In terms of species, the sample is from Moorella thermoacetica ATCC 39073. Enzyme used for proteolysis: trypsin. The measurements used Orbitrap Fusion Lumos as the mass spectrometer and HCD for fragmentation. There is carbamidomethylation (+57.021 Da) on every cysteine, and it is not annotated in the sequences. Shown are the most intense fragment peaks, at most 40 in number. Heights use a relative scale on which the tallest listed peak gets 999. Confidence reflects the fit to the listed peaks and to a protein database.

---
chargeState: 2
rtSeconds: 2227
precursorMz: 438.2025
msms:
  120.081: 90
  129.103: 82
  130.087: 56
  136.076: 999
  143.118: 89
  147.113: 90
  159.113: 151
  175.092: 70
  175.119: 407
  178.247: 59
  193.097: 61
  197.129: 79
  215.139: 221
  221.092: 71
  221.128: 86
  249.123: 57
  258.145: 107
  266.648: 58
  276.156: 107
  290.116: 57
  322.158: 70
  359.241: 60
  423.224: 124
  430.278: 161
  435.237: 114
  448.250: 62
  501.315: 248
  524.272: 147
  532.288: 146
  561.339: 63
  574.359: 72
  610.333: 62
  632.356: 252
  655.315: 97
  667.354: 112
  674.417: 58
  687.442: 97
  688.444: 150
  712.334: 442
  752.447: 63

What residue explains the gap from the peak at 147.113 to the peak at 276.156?
Between the peaks lies a gap of 129.043, matching glutamate (E), for which the residue mass is 129.043.

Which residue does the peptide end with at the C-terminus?
K, lysine.

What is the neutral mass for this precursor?
874.390 Da, where the mass equals 2 times (m/z − 1.00728).

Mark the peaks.
y_1 +K: 147.113
y_2 +E: 276.156
y_3 +F: 423.224
y_4 +T: 524.272
y_5 +M: 655.315
y_6 +G: 712.334
b_2 +YG: 221.092
y_1-H2O: 129.103
y_1-NH3: 130.087
y_2-H2O: 258.145
a_2: 193.097
TF-CO internal: 221.128
TF internal: 249.123
GMT internal: 290.116
imm. F: 120.081
imm. Y: 136.076

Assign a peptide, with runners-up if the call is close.
YGMTFEK 99%
Probable co-eluting peptide: GLARPDGLPPYR, 3+, precursor 437.91. Ions: y_1 175.119, y_3 435.237, y_4 532.288, b_6 610.333, b_7 667.354